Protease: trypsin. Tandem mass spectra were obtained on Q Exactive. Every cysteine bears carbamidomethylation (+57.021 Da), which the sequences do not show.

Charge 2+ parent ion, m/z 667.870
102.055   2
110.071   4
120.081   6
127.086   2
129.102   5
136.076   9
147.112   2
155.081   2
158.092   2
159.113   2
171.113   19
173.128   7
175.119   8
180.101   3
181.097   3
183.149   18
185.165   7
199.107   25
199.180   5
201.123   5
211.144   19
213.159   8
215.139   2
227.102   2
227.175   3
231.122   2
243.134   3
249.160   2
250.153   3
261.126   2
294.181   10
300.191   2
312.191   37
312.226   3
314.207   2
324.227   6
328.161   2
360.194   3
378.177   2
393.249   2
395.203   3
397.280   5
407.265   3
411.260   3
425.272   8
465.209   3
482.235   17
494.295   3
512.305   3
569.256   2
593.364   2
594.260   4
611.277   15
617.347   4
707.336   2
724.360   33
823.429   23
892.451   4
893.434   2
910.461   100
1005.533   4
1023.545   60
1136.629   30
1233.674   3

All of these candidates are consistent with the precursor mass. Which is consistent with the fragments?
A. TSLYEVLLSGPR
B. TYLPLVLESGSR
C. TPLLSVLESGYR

The answer is TPLLSVLESGYR, option C. b and y ions that find a matching peak: 3 for A, 3 for B and 15 for C.

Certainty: high
Fragment assignments: 175.12 = y1; 395.20 = y3; 482.24 = y4; 611.28 = y5; 724.36 = y6; 823.43 = y7; 910.46 = y8; 1023.55 = y9; 1136.63 = y10; 1233.67 = y11; 617.35 = y11++; 199.11 = b2; 312.19 = b3; 425.27 = b4; 512.31 = b5; 158.09 = y1-NH3; 378.18 = y3-NH3; 465.21 = y4-NH3; 707.34 = y6-NH3; 892.45 = y8-H2O; 893.43 = y8-NH3; 1005.53 = y9-H2O; 181.10 = b2-H2O; 294.18 = b3-H2O; 407.27 = b4-H2O; 494.30 = b5-H2O; 593.36 = b6-H2O; 171.11 = a2; 397.28 = a4; 173.13 = int(LS-CO); 183.15 = int(PL-CO); 185.17 = int(VL-CO); 199.18 = int(LL-CO); 201.12 = int(LS); 211.14 = int(PL); 213.16 = int(VL); 215.14 = int(LE-CO); 227.18 = int(LL); 243.13 = int(LE); 300.19 = int(LSV); 314.21 = int(LLS); 324.23 = int(PLL); 411.26 = int(PLLS); 102.06 = imm. E; 136.08 = imm. Y